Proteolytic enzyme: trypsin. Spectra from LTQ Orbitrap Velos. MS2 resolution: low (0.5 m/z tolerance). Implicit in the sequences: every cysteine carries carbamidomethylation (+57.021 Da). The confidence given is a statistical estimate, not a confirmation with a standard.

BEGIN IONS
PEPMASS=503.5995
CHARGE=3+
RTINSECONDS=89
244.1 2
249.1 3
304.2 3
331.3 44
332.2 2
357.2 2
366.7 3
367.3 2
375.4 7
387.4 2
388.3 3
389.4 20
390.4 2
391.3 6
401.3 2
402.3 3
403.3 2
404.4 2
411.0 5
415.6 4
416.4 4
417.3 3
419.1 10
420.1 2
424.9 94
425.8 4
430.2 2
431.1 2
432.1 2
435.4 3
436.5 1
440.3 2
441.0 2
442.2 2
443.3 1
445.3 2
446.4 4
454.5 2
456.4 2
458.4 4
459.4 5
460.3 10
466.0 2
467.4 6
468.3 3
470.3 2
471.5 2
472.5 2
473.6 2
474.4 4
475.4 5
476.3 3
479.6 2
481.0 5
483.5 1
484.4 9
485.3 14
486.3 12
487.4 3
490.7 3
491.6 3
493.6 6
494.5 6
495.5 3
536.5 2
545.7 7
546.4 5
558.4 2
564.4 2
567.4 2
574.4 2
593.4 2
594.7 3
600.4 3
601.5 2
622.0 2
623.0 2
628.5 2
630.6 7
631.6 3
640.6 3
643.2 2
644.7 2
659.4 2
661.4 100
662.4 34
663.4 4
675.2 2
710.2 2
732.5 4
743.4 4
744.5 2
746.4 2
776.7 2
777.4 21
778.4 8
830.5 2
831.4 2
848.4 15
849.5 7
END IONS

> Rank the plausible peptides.
FTGIPNFAPELFR, very high

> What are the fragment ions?
249.1 [b2+]; 304.2 [y2-H2O+]; 331.3 [y5++]; 389.4 [b7++]; 419.1 [b4+]; 420.1 [b4+ 13C]; 424.9 [b8++]; 661.4 [y5+]; 662.4 [y5+ 13C]; 732.5 [y6+]; 777.4 [b7+]; 778.4 [b7+ 13C]; 848.4 [b8+]; 849.5 [b8+ 13C]

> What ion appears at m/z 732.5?
For m/z 732.5, the assignment is y6+: the last 6 residues (APELFR), charge 1+.

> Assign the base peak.
Ion y5+ is the peak at m/z 661.4: the last 5 residues (PELFR), charge 1+.